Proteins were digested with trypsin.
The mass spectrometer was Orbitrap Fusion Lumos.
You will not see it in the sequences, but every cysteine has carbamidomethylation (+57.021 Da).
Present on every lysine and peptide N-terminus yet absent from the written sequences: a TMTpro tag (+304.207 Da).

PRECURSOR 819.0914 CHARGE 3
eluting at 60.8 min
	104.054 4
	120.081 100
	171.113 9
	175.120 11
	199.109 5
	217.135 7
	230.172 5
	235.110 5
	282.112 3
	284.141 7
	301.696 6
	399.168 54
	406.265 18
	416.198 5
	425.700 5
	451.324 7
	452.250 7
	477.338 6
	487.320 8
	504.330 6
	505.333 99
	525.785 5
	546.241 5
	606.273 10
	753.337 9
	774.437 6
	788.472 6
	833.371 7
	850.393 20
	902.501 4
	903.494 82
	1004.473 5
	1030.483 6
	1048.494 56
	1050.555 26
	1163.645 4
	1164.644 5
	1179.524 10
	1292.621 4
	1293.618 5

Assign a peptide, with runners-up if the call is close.
TVPWDFLLMPTPFGNMER
Confidence: 99%

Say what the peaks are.
ion	m/z
immonium M	104.054
immonium F	120.081
int. PT-CO	171.113
y1	175.120
int. PT	199.109
int. PW	284.141
int. PWD	399.168
b1	406.265
int. PFGN	416.198
y7++	425.700
a2	477.338
b2-H2O	487.320
b2	505.333
int. PWDF	546.241
y5	606.273
y6	753.337
b4	788.472
y7-NH3	833.371
y7	850.393
b5	903.494
y9-H2O	1030.483
y9	1048.494
b6	1050.555
b7	1163.645
b7 iso1	1164.644
y10	1179.524
y11	1292.621
y11 iso1	1293.618